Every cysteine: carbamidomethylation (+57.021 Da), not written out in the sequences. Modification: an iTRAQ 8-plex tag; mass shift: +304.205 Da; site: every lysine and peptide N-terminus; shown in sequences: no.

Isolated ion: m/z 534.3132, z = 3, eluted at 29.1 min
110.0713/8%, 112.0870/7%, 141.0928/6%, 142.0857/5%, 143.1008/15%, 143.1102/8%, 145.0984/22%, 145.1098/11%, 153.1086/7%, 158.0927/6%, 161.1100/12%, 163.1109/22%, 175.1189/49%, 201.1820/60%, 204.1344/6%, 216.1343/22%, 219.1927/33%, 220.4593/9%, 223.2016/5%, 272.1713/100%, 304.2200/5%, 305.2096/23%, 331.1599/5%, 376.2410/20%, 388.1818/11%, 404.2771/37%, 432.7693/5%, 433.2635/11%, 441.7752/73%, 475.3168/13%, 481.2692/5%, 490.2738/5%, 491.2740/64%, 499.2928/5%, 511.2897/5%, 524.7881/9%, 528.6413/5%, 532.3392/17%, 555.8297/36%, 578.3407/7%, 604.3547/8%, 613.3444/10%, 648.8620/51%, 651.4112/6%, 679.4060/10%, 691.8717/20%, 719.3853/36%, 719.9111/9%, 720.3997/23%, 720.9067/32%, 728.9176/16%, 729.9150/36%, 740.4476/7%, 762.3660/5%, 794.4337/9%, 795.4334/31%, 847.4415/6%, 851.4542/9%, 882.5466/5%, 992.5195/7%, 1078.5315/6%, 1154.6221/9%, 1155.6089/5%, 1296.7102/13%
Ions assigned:
| m/z | ion |
|---|---|
| 441.78 | y4++ |
| 491.27 | b2 |
| 175.12 | y1 |
| 555.83 | y6++ |
| 719.39 | b4 |
| 305.21 | intact tag |
| 433.26 | y4-NH3++ |
| 613.34 | y7++ |
| 604.35 | b3 |
| 112.09 | Imm-R-NH3 |
| 847.44 | b5 |
| 158.09 | y1-NH3 |
| 499.29 | y5++ |
| 882.55 | y4 |
| 528.64 | parent-NH3+++ |
Sequences that fit:
1) ADIDQFKR (firm)
Error: -1.0 ppm
Share of listed intensity explained: 30%
Bond coverage: 6 of 7
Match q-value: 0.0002
Protein: Small ribosomal subunit protein uS13 (C7M84_020559, A0A3R7SHM1)
Residues: 48-55
Protein's organism: Penaeus vannamei
Stretches of unproven order: F6-K7

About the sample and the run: Organism of origin: Penaeus vannamei. The sample: material: hepatopancreas; treatment: white spot syndrome virus infection; time: 12 h post infection. Digested with trypsin. MS/MS acquired on Q Exactive HF.